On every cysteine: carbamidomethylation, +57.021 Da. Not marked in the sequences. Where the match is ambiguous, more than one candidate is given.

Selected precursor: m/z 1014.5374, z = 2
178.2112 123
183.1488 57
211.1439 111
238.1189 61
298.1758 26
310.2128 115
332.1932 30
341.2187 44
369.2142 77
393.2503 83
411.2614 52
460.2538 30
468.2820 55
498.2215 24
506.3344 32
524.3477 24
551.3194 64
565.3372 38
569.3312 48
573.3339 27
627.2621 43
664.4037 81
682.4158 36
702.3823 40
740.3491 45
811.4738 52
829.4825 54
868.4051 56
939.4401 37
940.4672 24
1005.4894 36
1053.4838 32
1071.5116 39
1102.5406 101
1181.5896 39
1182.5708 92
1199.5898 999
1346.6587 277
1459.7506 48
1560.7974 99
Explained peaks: [(183.1488, "PL-28 internal"), (211.1439, "PL internal"), (238.1189, "b3-18"), (298.1758, "SPL internal"), (310.2128, "PLV internal"), (332.1932, "y3"), (341.2187, "a4"), (369.2142, "b4"), (411.2614, "PLVT internal"), (460.2538, "y4"), (468.2820, "b5"), (498.2215, "PPSSE internal"), (524.3477, "PLVTL internal"), (551.3194, "b6-18"), (569.3312, "b6"), (573.3339, "y5"), (627.2621, "PPSSEE internal"), (664.4037, "b7-18"), (682.4158, "b7"), (702.3823, "y6"), (811.4738, "b8-18"), (829.4825, "b8"), (1005.4894, "y9"), (1102.5406, "y10"), (1181.5896, "y11-18"), (1182.5708, "y11-17"), (1199.5898, "y11"), (1346.6587, "y12"), (1459.7506, "y13"), (1560.7974, "y14")]
Proposed sequence: ASPLVTLFPPSSEELQANK, probability 0.99
Mods: none | Monoisotopic mass: 2027.0575 Da | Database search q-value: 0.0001

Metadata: Origin (species): Macaca mulatta. High Select depletion of abundant plasma proteins, detergent-cocktail extraction, precipitation and on-pellet trypsin digestion (SEPOD); nano-LC on 65 cm CSH C18 column, 180 min gradient, Orbitrap Fusion Lumos DDA, 240k MS1, HCD MS2 in Orbitrap. Recorded for this sample: material: depleted plasma; health: cortical injury of primary motor cortex; time: 14 days after injury (before second infusion). The digest was prepared with trypsin. Fragmentation: HCD; instrument: Orbitrap Fusion Lumos.